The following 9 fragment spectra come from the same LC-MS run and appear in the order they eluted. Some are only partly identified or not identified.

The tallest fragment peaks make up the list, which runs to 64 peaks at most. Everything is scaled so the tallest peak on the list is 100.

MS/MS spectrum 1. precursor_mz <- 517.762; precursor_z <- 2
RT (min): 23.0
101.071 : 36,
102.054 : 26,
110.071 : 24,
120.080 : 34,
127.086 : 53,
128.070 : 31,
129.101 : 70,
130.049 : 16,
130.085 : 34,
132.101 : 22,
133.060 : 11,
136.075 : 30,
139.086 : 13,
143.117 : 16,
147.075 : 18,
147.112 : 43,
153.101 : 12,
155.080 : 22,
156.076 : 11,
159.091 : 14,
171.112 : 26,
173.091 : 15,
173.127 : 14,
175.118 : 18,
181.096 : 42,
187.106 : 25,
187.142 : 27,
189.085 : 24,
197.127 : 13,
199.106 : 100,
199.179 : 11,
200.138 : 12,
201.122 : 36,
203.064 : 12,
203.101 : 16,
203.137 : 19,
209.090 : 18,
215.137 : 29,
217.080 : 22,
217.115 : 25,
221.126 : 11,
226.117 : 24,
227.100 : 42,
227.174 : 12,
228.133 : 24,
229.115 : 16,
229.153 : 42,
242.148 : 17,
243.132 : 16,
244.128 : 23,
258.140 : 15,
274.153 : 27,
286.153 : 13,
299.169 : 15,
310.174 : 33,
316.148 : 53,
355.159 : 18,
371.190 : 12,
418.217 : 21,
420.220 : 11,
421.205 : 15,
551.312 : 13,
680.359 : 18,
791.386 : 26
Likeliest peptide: [Delta:H(2)C(2)]-EAQELQYK
Confidence: fairly high
Lower-ranked matches: none found
Theoretical neutral mass: 1033.5080 Da; Backbone bonds with an ion: 5 of 7; Measured neutral mass: 1033.509 Da
Interpreted peaks: immonium Q 101.071, immonium E 102.054, a1 128.070, y1-H2O 129.101, y1-NH3 130.085, immonium Y 136.075, y1 147.112, a2 199.106, b2-H2O 209.090, b2 227.100, y2 310.174, b3 355.159, int(QEL) 371.190, y3-H2O 420.220, y3-NH3 421.205, y4 551.312, y5 680.359, y6-NH3 791.386

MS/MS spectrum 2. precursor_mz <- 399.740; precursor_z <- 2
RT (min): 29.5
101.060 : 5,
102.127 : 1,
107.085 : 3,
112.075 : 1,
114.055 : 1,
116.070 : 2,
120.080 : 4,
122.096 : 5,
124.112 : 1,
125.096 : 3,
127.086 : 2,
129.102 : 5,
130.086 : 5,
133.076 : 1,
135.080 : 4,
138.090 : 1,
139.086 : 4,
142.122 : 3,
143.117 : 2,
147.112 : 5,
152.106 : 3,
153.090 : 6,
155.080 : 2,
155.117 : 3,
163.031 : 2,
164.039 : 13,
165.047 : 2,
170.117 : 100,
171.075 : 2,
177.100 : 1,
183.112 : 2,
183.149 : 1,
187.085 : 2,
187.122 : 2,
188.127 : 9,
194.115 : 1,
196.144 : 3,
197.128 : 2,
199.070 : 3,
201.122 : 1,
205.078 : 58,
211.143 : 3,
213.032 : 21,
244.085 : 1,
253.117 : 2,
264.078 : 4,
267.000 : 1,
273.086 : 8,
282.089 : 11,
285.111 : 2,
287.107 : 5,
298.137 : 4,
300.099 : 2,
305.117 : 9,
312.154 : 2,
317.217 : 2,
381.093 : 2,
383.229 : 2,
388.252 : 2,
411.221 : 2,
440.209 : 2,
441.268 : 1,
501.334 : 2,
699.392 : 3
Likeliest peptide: [Delta:H(2)C(2)]-VGDLAGIK
Confidence: very low
Lower-ranked matches: none found
Measured neutral mass: 797.465 Da
Interpreted peaks: y1-H2O 129.102, y1-NH3 130.086, y1 147.112, a2 155.117, b2 183.112, b3 298.137, y3 317.217, a4 383.229, y4 388.252, b4 411.221, y5 501.334

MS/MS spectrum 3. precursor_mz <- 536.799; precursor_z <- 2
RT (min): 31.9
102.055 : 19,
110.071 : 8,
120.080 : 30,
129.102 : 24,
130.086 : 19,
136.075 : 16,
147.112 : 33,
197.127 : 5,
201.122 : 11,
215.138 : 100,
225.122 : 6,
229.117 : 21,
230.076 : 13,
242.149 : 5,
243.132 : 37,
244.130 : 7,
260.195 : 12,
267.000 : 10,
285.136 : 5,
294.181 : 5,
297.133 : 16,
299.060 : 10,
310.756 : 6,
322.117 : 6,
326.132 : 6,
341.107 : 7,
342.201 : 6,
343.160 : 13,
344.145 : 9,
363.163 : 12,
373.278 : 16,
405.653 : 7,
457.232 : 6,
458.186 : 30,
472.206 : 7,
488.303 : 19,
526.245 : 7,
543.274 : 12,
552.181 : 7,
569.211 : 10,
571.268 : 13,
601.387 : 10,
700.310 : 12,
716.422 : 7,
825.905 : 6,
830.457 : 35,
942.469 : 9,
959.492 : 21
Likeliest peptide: none found
Measured neutral mass: 1071.583 Da

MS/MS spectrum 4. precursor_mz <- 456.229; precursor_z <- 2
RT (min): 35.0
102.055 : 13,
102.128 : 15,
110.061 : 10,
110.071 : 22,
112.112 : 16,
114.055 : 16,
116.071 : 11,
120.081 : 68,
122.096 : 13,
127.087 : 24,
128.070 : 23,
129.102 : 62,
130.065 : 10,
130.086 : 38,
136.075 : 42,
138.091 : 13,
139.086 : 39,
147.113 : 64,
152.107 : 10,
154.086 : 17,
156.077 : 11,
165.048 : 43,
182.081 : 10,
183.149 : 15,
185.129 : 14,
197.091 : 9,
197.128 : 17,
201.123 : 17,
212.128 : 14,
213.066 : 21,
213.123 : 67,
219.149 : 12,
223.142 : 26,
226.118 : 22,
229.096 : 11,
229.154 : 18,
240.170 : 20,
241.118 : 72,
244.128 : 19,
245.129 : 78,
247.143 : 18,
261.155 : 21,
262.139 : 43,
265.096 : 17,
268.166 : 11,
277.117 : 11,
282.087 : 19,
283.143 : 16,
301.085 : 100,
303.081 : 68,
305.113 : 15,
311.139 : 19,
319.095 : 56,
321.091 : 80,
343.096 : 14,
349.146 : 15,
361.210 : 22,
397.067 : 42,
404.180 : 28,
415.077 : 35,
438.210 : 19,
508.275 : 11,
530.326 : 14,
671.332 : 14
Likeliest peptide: [Delta:H(2)C(2)]-VDYFVDK
Confidence: fairly high
Lower-ranked matches: none found
Theoretical neutral mass: 910.4436 Da; Backbone bonds with an ion: 5 of 6; Measured neutral mass: 910.443 Da
Interpreted peaks: immonium F 120.081, y1-H2O 129.102, y1-NH3 130.086, immonium Y 136.075, y1 147.113, a2 213.123, b2 241.118, y2-H2O 244.128, y2 262.139, y3 361.210, b3 404.180, y4 508.275, y5 671.332

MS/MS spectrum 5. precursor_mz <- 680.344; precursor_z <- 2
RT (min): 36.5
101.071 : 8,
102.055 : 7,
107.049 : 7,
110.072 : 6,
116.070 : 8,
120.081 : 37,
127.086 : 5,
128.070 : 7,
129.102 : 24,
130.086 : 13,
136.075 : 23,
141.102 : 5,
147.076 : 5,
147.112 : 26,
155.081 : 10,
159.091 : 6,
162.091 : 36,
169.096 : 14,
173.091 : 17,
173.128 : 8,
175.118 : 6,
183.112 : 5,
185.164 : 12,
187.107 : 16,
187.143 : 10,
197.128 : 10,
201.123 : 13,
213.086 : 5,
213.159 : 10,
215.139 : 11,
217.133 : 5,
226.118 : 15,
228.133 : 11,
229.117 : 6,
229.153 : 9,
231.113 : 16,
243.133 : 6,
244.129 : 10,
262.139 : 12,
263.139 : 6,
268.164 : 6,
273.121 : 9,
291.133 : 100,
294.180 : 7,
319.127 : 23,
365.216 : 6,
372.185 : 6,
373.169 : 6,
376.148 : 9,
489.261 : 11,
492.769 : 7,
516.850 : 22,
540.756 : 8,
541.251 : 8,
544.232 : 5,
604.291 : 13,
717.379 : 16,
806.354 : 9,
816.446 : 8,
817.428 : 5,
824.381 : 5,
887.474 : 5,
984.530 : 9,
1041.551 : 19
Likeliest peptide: [Delta:H(2)C(2)]-EYGPAVINVEDK
Confidence: fairly high
Lower-ranked matches: none found
Theoretical neutral mass: 1358.6718 Da; Backbone bonds with an ion: 8 of 11; Measured neutral mass: 1358.673 Da
Interpreted peaks: immonium E 102.055, a1 128.070, y1-H2O 129.102, y1-NH3 130.086, immonium Y 136.075, y1 147.112, int(GPA) 226.118, y2-H2O 244.129, y2 262.139, int(PAV) 268.164, a2 291.133, b2 319.127, y3-H2O 373.169, b3 376.148, y9 2+ 492.769, b5 544.232, y5 604.291, y6 717.379, y7 816.446, y8 887.474, y9 984.530, y10 1041.551

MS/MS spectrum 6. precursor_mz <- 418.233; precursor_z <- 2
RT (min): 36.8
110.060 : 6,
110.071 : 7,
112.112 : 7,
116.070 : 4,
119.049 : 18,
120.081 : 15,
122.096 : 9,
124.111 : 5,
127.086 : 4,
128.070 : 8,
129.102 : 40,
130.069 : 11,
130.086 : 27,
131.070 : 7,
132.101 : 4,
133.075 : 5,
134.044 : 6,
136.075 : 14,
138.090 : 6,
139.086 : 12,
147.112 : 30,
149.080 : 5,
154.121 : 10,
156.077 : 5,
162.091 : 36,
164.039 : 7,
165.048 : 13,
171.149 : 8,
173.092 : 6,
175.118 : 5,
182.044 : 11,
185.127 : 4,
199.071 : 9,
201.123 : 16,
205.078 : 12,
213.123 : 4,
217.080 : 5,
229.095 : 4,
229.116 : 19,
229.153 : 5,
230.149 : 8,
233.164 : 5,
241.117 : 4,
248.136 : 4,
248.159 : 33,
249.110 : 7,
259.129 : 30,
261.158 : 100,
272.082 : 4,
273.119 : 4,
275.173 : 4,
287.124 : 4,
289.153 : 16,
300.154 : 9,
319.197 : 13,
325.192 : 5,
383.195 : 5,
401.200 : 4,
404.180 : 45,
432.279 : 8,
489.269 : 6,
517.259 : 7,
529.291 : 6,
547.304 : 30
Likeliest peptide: [Delta:H(2)C(2)]-YVDLATK
Confidence: fairly high
Lower-ranked matches: none found
Theoretical neutral mass: 834.4487 Da; Backbone bonds with an ion: 5 of 6; Measured neutral mass: 834.451 Da
Interpreted peaks: y1-H2O 129.102, y1-NH3 130.086, immonium Y 136.075, y1 147.112, a1 162.091, int(AT) 173.092, int(LA) 185.127, int(DL-CO) 201.123, int(DL) 229.116, y2-H2O 230.149, y2 248.159, a2 261.158, b2 289.153, int(DLA) 300.154, y3 319.197, int(DLAT) 401.200, b3 404.180, y4 432.279, a4 489.269, b4 517.259, y5-H2O 529.291, y5 547.304

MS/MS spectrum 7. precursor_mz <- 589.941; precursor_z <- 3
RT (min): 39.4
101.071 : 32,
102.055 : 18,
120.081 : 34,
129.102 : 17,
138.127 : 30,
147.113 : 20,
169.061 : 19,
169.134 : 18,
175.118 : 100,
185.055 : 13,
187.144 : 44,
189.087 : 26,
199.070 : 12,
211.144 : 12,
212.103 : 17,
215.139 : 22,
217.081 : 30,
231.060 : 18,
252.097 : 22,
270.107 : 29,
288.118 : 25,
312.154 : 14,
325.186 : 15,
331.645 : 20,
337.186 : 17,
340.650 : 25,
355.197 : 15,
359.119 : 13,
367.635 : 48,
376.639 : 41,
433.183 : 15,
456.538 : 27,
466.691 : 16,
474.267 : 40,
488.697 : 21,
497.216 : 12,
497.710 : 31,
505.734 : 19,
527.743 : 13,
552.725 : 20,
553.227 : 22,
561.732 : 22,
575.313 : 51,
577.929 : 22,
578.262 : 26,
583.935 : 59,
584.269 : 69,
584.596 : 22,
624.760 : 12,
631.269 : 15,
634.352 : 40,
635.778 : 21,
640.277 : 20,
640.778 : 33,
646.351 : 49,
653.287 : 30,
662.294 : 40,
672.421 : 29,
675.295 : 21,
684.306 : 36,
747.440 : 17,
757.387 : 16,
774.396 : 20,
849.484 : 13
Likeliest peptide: EGTIPTDLEQATGLER, carrying a potassium ion in place of a proton (+37.956 Da) at an undetermined site
Confidence: fairly high
Lower-ranked matches: none found
Measured neutral mass: 1766.801 Da
Interpreted peaks: immonium Q 101.071, a1 102.055, b2-H2O 169.061, y1 175.118, b3-H2O 270.107, b3 288.118, y4 474.267, y9 2+ 527.743, y5 575.313, p-H2O 3+ 583.935, p-NH3 3+ 584.269, y11 2+ 635.778, y6 646.351, y12-H2O 2+ 675.295, y12 2+ 684.306, y7-NH3 757.387, y7 774.396

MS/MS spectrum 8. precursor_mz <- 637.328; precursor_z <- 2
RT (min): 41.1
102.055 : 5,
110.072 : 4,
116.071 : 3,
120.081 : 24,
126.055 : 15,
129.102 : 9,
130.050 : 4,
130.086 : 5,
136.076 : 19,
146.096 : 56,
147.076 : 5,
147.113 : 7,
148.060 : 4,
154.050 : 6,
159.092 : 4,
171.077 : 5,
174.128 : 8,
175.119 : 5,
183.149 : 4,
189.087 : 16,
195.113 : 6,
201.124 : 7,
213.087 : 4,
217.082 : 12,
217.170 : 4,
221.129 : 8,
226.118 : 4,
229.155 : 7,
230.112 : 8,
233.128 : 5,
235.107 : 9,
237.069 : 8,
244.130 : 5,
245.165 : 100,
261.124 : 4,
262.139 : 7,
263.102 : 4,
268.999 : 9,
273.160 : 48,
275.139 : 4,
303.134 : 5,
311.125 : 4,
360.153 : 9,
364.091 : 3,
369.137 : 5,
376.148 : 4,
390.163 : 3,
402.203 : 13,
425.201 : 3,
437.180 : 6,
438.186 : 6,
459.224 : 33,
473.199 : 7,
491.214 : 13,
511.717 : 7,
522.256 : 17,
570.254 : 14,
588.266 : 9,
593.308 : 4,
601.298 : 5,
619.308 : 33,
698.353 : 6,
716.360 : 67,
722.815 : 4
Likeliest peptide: [Delta:H(2)C(2)]-VFEGVPPPYDK
Confidence: fairly high
Lower-ranked matches: none found
Theoretical neutral mass: 1272.6390 Da; Backbone bonds with an ion: 9 of 10; Measured neutral mass: 1272.641 Da
Interpreted peaks: immonium E 102.055, immonium F 120.081, y1-H2O 129.102, y1-NH3 130.086, immonium Y 136.076, y1 147.113, int(PP) 195.113, int(PY-CO) 233.128, y2-H2O 244.130, a2 245.165, int(PY) 261.124, y2 262.139, b2 273.160, int(PYD) 376.148, b3 402.203, y3 425.201, b4 459.224, y4 522.256, int(PPPYD) 570.254, y5-H2O 601.298, y5 619.308, y6-H2O 698.353, y6 716.360

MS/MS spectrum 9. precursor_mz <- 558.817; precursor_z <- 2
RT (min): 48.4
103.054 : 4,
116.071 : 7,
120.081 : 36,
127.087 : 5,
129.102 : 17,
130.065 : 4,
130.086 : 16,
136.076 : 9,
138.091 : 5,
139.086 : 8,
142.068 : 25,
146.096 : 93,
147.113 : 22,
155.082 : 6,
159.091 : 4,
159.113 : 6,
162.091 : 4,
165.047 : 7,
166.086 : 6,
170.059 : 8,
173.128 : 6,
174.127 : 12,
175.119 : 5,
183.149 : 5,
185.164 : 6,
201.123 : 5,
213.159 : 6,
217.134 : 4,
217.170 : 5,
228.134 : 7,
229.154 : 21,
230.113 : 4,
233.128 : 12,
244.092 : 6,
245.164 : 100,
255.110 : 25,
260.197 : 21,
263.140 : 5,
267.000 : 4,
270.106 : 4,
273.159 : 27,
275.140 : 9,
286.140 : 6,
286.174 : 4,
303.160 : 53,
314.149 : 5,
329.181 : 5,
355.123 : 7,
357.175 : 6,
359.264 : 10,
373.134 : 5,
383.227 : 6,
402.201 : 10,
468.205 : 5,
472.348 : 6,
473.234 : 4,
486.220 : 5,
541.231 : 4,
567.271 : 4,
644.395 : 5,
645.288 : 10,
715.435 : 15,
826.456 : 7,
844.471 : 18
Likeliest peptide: [Delta:H(2)C(2)]-VFEAGDIVLK
Confidence: fairly high
Lower-ranked matches: none found
Theoretical neutral mass: 1115.6227 Da; Backbone bonds with an ion: 7 of 9; Measured neutral mass: 1115.619 Da
Interpreted peaks: immonium F 120.081, y1-H2O 129.102, y1-NH3 130.086, y1 147.113, int(AGD) 244.092, a2 245.164, y2 260.197, b2 273.159, int(GDI) 286.140, int(AGDI) 357.175, y3 359.264, int(EAGD) 373.134, b3 402.201, y4 472.348, b4 473.234, y6 644.395, b6 645.288, y7 715.435, y8-H2O 826.456, y8 844.471

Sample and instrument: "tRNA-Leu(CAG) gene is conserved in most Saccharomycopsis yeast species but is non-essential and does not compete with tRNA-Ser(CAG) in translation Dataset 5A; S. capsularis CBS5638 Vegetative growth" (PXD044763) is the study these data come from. Sample origin: Saccharomycopsis capsularis. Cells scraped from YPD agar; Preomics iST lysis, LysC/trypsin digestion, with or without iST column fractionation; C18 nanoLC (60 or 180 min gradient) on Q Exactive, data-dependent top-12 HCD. The sample: strain: CBS5638; material: cells; time: 3 days (vegetative growth); medium: YPD agar. Peptides were produced with trypsin as the protease. Precursors were fragmented using HCD; instrument: Q Exactive.